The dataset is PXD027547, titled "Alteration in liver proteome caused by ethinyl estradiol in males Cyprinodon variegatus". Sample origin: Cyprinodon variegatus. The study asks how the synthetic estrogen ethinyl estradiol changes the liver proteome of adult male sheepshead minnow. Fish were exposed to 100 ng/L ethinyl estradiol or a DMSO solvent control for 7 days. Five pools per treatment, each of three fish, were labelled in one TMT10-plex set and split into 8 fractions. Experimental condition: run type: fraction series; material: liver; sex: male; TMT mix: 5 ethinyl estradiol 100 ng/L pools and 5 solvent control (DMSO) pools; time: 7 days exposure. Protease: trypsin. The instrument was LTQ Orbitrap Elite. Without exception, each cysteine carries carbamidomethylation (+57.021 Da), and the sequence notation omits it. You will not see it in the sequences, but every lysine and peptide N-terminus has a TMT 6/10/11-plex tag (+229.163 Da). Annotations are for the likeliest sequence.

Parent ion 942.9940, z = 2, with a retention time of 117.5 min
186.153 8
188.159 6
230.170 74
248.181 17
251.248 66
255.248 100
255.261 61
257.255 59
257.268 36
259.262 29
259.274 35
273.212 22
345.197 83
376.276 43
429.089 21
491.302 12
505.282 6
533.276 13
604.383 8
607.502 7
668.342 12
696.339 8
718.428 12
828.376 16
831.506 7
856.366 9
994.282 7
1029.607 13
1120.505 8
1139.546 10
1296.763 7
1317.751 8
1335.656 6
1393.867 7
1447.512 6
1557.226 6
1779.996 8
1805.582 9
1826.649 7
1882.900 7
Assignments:
y1 +K 376.28
y2 +D 491.30
y3 +L 604.38
y4 +N 718.43
y5 +I 831.51
y7 +PT 1029.61
b1 +N(deam) 345.20
b3 +TS 533.28
b4 +Y 696.34
b5 +C 856.37
y9-NH3 1335.66
y9-NH3++ 668.34
a3 505.28
a5 828.38
cleaved tag 230.17
Likeliest peptide: N(deam)TSYCPTINLDK
Reliability: confident, 99%
Lower-ranked matches: nothing close
Modified residues: deamidation on N1 | Share of listed intensity explained: 37% | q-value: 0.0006 | Taxon: Cyprinodon variegatus | Order taken from the database: T2-S3, P6-T7